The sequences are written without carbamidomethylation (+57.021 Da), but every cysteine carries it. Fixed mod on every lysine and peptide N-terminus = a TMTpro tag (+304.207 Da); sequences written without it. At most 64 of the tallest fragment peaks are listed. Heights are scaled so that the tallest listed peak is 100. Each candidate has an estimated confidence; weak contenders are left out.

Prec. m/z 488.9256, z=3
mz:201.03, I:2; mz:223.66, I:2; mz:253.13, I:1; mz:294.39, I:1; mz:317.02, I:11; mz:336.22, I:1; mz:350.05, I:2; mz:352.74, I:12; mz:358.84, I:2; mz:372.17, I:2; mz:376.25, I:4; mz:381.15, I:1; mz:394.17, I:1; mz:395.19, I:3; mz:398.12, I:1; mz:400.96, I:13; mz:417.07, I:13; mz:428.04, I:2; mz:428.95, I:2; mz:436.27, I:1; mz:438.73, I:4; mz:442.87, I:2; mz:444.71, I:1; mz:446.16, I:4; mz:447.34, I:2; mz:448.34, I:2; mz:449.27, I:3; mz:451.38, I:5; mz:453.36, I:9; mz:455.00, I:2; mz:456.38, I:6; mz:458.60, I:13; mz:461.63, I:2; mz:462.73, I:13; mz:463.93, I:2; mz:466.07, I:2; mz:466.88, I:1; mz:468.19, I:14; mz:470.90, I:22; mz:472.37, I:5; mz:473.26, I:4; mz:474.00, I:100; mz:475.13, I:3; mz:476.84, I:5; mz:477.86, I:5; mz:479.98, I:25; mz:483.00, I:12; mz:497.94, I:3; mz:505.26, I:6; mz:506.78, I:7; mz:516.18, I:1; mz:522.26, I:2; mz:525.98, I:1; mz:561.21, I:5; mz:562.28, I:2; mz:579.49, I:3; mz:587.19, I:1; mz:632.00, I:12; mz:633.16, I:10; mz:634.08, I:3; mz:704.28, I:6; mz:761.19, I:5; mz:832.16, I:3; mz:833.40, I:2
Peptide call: AEQEALESQR, 35%
Measured neutral mass: 1463.755 Da
Ions assigned:
ion	m/z
b6++	474.00
b5++ or y7++	417.07
precursor-H2O+++	483.00
y5+	632.00
y5++ or b3++	317.02
b2+	505.26
b1+	376.25

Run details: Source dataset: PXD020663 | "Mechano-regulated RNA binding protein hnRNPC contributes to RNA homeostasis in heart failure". The sample under study is from Homo sapiens. Digest: trypsin. Peptides were fragmented with CID and the spectra were recorded on Orbitrap Fusion Lumos. Expect fragment mass errors of up to 0.5 m/z.